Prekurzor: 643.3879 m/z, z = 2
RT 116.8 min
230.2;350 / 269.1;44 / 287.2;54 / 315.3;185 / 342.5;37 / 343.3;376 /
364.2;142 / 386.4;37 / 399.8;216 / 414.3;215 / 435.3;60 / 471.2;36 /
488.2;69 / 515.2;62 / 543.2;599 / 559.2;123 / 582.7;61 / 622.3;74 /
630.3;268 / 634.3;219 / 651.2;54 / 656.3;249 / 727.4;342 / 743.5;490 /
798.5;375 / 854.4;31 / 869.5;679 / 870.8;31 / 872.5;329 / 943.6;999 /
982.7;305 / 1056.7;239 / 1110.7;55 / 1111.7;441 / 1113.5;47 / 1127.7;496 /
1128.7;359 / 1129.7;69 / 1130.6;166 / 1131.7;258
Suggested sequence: (tmt)-LAEIAAAIER
Confidence: confident, 99%
Mods: a TMT 6/10/11-plex tag on the N-terminus | Mass error: +0.6 ppm | Share of listed intensity explained: 70% | Bonds covered: 9 of 9 | Observed mass: 1284.761 Da
Annotation: 287.2 [y2-17] | 315.3 [a1] | 343.3 [b1] | 386.4 [a2] | 414.3 [b2] | 471.2 [y4-17] | 488.2 [y4] | 515.2 [a3] | 543.2 [b3] | 559.2 [y5] | 630.3 [y6] | 634.3 [parent-18(2+)] | 656.3 [b4] | 727.4 [b5] | 743.5 [y7] | 798.5 [b6] | 854.4 [y8-18] | 869.5 [b7] | 872.5 [y8] | 943.6 [y9] | 982.7 [b8] | 1111.7 [b9]

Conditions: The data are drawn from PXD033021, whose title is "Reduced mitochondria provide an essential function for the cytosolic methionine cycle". The sample under study is from Paratrimastix pyriformis. Sample conditions: material: cells; tmt channels: differential centrifugation subcellular fractions (LOPIT). Proteolysis was carried out with trypsin. Note that the data were acquired on Orbitrap Fusion with CID fragmentation. Expect fragment mass errors of up to 0.5 m/z.